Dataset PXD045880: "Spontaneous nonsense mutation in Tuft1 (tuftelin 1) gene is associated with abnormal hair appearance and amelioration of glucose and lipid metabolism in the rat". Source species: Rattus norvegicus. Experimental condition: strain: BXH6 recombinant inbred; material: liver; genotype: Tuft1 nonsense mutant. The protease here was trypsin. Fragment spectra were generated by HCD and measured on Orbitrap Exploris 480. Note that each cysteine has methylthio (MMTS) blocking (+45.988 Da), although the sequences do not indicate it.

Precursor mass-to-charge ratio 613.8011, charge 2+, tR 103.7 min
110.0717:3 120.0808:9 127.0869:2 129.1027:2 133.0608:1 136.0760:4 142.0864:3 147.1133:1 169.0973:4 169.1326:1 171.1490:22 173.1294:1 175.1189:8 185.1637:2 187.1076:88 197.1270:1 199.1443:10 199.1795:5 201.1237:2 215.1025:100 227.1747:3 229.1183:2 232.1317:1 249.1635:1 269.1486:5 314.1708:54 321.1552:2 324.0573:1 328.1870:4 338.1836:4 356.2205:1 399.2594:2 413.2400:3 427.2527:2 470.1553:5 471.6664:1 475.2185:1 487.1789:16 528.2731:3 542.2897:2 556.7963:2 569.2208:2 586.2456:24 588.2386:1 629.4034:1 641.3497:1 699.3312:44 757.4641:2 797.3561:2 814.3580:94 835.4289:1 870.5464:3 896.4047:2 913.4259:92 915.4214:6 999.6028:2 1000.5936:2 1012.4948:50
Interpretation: DVVVDLVCYR
Confidence: 99%
Modified residues: only the fixed ones; Chemical formula: C53H87N13O16S2; Theoretical neutral mass: 1225.5835 Da; Error: +3.4 ppm; Cleavages seen: 8 of 9; Measured neutral mass: 1225.588 Da; Residues the ladder does not order: D1-V2
Fragment annotation: Y immonium 136.0760, int(VV-CO) 171.1490, y1 175.1189, a2 187.1076, int(VV) 199.1443, int(DL-CO) 201.1237, b2 215.1025, int(DL) 229.1183, b3 314.1708, y2-NH3 321.1552, int(VDL) 328.1870, y2 338.1836, b4 413.2400, int(VVDL) 427.2527, y3-NH3 470.1553, y3 487.1789, y4-NH3 569.2208, y4 586.2456, b6 641.3497, y5 699.3312, y6 814.3580, y7-NH3 896.4047, y7 913.4259, y8 1012.4948